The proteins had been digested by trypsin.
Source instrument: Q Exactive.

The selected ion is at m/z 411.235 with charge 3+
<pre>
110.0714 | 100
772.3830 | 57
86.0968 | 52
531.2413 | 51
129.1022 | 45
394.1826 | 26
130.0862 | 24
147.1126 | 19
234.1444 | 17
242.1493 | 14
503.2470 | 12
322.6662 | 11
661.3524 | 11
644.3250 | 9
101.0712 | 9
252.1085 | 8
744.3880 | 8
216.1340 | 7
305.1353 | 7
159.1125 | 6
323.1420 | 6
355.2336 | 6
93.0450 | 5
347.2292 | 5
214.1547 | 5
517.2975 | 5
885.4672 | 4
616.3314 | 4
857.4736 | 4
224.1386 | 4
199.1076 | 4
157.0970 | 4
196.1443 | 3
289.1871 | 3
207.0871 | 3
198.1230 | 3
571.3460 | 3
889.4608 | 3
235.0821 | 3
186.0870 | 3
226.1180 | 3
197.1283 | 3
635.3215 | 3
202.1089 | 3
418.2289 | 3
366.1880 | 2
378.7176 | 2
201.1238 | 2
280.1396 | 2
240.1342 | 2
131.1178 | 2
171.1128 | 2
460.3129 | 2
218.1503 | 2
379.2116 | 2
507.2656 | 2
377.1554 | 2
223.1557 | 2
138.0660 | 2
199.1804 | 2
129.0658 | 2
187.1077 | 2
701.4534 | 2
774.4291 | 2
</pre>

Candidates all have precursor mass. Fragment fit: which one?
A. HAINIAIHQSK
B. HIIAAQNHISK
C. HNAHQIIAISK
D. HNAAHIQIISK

D

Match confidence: 0.99
Fragment assignments:
86.0968  imm(L/I)
101.0712  imm(Q)
110.0714  imm(H)
129.1022  y1-H2O
130.0862  y1-NH3
147.1126  y1
186.0870  int. NA
201.1238  int. IS
214.1547  int. IQ-CO
216.1340  y2-H2O
234.1444  y2
235.0821  b2-NH3
242.1493  int. IQ
252.1085  b2
280.1396  int. AAH
305.1353  b3-H2O
322.6662  b6^2
323.1420  b3
347.2292  y3
355.2336  int. IQI
366.1880  a4
377.1554  b4-NH3
394.1826  b4
460.3129  y4
503.2470  a5
531.2413  b5
571.3460  y5-NH3
616.3314  a6
644.3250  b6
701.4534  y6
744.3880  a7
772.3830  b7
857.4736  a8
885.4672  b8
Probably co-isolated: VGSVDEKVEAAK, charge 3, m/z 411.22; its peaks: b2 157.0970, y2 218.1503, y3 289.1871, y4 418.2289, y5 517.2975, y7 774.4291, y8 889.4608